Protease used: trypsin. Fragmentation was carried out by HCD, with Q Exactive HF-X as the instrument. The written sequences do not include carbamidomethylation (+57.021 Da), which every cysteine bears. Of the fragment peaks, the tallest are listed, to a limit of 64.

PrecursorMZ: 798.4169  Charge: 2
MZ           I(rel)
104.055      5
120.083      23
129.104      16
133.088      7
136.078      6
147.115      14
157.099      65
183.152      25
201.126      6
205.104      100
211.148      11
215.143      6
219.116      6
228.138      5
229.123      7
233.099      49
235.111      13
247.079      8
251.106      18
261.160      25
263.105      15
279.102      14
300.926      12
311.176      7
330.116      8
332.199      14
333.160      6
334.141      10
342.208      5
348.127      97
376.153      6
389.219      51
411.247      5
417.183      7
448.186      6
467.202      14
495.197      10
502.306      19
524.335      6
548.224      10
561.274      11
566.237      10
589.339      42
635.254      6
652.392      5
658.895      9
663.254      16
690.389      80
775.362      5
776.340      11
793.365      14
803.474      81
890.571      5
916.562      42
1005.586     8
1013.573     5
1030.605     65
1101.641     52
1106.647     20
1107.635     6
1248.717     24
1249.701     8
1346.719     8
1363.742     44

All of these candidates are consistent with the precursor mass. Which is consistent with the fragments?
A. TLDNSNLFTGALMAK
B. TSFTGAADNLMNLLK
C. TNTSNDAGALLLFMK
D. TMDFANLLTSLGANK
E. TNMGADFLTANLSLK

(D)

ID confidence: confident
Fragment matches: 147.115 [y(1)], 261.160 [y(2)], 332.199 [y(3)], 389.219 [y(4)], 502.306 [y(5)], 589.339 [y(6)], 690.389 [y(7)], 803.474 [y(8)], 916.562 [y(9)], 1030.605 [y(10)], 1101.641 [y(11)], 1248.717 [y(12)], 1363.742 [y(13)], 233.099 [b(2)], 348.127 [b(3)], 495.197 [b(4)], 566.237 [b(5)], 793.365 [b(7)], 129.104 [y(1)-H2O], 1013.573 [y(10)-NH3], 1346.719 [y(13)-NH3], 330.116 [b(3)-H2O], 548.224 [b(5)-H2O], 663.254 [b(6)-NH3], 775.362 [b(7)-H2O], 776.340 [b(7)-NH3], 205.104 [a(2)], 467.202 [a(4)], 201.126 [SL internal], 215.143 [LT internal], 219.116 [FA internal], 228.138 [NL internal], 235.111 [DF-CO internal], 247.079 [MD internal], 263.105 [DF internal], 333.160 [FAN internal], 448.186 [DFAN internal], 104.055 [Imm-M], 120.083 [Imm-F]